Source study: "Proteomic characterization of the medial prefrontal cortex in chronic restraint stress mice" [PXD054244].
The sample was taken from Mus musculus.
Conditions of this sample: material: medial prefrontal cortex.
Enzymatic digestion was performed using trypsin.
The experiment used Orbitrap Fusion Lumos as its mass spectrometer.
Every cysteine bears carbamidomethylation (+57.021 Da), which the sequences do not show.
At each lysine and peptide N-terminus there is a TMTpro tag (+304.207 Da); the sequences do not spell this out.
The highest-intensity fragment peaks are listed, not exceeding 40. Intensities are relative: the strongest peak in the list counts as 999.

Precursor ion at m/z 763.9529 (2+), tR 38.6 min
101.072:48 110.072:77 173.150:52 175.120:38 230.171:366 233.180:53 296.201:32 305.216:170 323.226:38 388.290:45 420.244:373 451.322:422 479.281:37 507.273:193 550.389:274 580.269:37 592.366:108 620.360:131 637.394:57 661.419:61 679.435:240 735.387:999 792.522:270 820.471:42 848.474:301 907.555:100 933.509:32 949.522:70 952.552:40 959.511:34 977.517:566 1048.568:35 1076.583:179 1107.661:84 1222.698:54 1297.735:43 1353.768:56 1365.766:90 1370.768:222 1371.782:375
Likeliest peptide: DSLDIEVK (high)
PTMs: only the fixed ones
Chemical formula: C55[13C]14H117N11[15N]4O22
Monoisotopic mass: 1525.8849 Da
Error: +4.2 ppm
Matched intensity: 72%
Observed mass: 1525.891 Da
Order not shown by the fragments: none
Annotated peaks: 735.387 b4; 977.517 b6; 451.322 y1; 420.244 b1; 848.474 b5; 550.389 y2; 792.522 y4; 679.435 y3; 507.273 b2; 1076.583 b7; 305.216 whole tag; 620.360 b3; 592.366 a3; 907.555 y5; 1107.661 y7; 949.522 a6; 661.419 y3-H2O; 820.471 a5; 479.281 a2; 959.511 b6-H2O